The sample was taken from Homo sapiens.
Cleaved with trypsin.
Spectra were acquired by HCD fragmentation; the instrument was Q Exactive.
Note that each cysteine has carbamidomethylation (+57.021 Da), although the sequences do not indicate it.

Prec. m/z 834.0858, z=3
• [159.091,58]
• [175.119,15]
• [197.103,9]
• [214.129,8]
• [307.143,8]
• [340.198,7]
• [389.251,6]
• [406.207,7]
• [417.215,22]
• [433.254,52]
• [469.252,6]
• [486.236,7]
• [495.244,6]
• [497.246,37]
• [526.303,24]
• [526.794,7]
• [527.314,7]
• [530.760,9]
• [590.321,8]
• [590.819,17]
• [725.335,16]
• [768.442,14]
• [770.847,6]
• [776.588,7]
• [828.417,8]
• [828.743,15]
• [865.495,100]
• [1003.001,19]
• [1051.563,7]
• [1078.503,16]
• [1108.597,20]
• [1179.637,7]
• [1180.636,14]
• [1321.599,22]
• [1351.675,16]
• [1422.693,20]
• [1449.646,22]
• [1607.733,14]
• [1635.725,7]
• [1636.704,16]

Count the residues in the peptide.
25 residues in total.

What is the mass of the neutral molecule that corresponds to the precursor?
2499.236 Da, where the mass equals 3 times (m/z − 1.00728).

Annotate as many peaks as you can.
175.119 y1 +R | 389.251 y3 +TL | 526.303 y4 +H | 768.442 y6 +NK | 865.495 y7 +P | 433.254 y7^2+ | 1051.563 y8 +W | 1108.597 y9 +G | 1179.637 y10 +A | 590.321 y10^2+ | 1351.675 y12 +GD | 214.129 b2 +GR | 497.246 b5 +PGE | 417.215 b9^2+ | 1321.599 b15 | 1449.646 b17 +AG | 725.335 b17^2+ | 1635.725 b18 +W | 197.103 b2-NH3 | 495.244 b11-H2O^2+ | 530.760 b12-H2O^2+ | 469.252 a5 | 828.417 prec-NH3^3+ | 340.198 internal-PNK | 159.091 imm W

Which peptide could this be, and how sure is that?
GRPGEPPAASSAAGDAGWPNKHTLR (0.99)

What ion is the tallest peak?
m/z 865.495: y7, the last 7 residues (PNKHTLR), charge 1+.